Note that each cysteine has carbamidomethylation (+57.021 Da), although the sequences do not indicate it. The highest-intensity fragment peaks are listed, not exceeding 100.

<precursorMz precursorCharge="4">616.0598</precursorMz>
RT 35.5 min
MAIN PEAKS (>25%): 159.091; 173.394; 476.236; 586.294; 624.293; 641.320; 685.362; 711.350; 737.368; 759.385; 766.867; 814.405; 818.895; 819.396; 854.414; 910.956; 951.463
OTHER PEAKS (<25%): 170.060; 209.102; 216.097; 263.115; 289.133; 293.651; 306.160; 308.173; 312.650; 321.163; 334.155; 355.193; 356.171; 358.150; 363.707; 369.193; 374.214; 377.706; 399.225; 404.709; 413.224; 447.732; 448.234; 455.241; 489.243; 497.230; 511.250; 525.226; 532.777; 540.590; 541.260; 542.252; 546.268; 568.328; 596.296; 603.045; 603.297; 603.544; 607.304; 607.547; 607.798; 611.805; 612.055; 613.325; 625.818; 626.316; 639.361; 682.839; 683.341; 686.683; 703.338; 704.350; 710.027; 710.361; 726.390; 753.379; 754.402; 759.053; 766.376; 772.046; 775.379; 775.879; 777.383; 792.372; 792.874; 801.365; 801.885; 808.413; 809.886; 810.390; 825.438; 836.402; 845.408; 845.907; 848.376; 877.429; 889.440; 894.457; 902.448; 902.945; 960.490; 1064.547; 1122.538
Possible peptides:
1. WFAHVLASQGNWIHEVPDQAR [99%]
Modifications: none | Formula: C113H161N33O30 | Precursor mass error: +0.6 ppm | Share of listed intensity explained: 73% | Backbone bonds with an ion: 17 of 20 | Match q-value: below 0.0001 | Protein match: Uncharacterized protein (FEAC_21580, A0A0D8FUY4) | Order not fixed by the main ion series: A3-H4, Q19-R21
Ions assigned: 711.350: y12^2, 586.294: y5, 951.463: y8, 854.414: y15^2, 819.396: y14^2 13C, 818.895: y14^2, 766.867: y13-NH3^2, 159.091: immonium W, 814.405: y7, 759.385: y20^3 13C, 685.362: y6, 910.956: y16^2, 476.236: y8^2, 641.320: b5, 374.214: y3, 845.907: y15-NH3^2, 759.053: y20^3, 825.438: b7, 710.361: y19^3 13C, 775.879: y13^2 13C, 775.379: y13^2, 754.402: b6, 542.252: b4, 612.055: precursor-NH3^4 13C, 293.651: y5^2, 683.341: y11^2 13C, 1064.547: y9, 960.490: y17^2, 894.457: b8-H2O, 682.839: y11^2, 306.160: a2, 810.390: y14-NH3^2, 766.376: y13-H2O^2, 611.805: precursor-NH3^4, 626.316: y10^2 13C, 532.777: y9^2, 455.241: int. FAHV, 902.945: y16-NH3^2 13C, 356.171: int. FAH, 710.027: y19^3, 377.706: b6^2, 845.408: y15-H2O^2, 216.097: int. SQ, 902.448: y16-NH3^2, 358.150: int. GNW, 489.243: y4, 625.818: y10^2, 209.102: int. AH, 308.173: int. AHV, 613.325: a5, 321.163: b5^2, 809.886: y14-H2O^2, 413.224: b7^2, 334.155: b2, 546.268: y14^3, 447.732: b8-H2O^2

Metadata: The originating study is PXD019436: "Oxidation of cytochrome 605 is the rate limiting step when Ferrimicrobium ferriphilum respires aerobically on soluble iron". Source species: Ferrimicrobium acidiphilum DSM 19497. Conditions of this sample: run type: fraction series; strain: DSM 19497; material: cells; fraction: basic reverse phase fraction 05. Enzyme used for proteolysis: trypsin. Note that the data were acquired on Orbitrap Fusion with HCD fragmentation.